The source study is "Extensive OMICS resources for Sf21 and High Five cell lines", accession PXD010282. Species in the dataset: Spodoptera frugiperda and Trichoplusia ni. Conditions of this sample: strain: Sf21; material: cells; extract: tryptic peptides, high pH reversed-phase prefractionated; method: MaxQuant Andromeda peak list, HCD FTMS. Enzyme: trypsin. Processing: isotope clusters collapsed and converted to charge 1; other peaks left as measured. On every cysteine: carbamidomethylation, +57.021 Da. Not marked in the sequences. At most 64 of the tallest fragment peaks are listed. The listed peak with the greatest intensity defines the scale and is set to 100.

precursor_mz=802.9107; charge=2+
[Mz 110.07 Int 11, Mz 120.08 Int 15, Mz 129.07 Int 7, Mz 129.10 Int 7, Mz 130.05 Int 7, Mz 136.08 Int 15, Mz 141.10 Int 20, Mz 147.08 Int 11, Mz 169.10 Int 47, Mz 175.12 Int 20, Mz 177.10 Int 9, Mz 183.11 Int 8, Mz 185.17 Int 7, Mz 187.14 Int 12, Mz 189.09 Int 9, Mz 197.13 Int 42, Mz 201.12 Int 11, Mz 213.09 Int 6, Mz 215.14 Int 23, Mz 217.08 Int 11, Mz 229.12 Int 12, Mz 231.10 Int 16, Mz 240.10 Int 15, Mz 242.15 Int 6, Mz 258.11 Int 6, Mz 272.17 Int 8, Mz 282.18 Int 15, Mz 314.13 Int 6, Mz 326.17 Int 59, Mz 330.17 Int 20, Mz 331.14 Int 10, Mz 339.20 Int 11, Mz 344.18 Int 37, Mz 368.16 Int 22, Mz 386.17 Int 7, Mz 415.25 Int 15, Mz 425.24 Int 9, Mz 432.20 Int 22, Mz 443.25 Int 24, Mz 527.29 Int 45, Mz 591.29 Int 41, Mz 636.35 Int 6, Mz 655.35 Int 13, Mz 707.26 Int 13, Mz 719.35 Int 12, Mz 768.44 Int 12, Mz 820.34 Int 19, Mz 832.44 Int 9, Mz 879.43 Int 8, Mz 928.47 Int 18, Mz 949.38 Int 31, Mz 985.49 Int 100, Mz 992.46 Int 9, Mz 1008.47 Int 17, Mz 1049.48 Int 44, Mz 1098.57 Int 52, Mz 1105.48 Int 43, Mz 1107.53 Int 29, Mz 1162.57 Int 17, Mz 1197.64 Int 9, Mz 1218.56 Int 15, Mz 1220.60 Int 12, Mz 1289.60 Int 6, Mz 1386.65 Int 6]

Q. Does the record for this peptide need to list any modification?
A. Yes. The peptide carries the following: oxidation on M13.

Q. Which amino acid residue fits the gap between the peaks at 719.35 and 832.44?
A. Difference 113.09, in line with leucine or isoleucine (L/I) (residue mass 113.08).

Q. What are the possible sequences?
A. LTEVIGCLQPATM[+15.9949]R (prob. 0.99)

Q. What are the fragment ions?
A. 175.12 = y1 +R, 591.29 = y5, 719.35 = y6 +Q, 832.44 = y7 +L, 992.46 = y8 +C, 1049.48 = y9 +G, 1162.57 = y10 +I, 215.14 = b2 +LT, 344.18 = b3 +E, 443.25 = b4 +V, 527.29 = y5-CH4SO, 655.35 = y6-CH4SO, 768.44 = y7-CH4SO, 928.47 = y8-CH4SO, 985.49 = y9-CH4SO, 1098.57 = y10-CH4SO, 1197.64 = y11-CH4SO, 197.13 = b2-H2O, 326.17 = b3-H2O, 425.24 = b4-H2O, 187.14 = a2, 415.25 = a4, 330.17 = int. TEV, 331.14 = int. IGC, 339.20 = int. LQP

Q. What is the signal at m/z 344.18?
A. The m/z 344.18 peak is b3, meaning the first 3 residues (LTE), charge 1+.

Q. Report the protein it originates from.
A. Transmembrane protein 188 (LOC118272624, A0A2H1W758, Spodoptera frugiperda), residues 28 to 41 (shared; other genes: 1).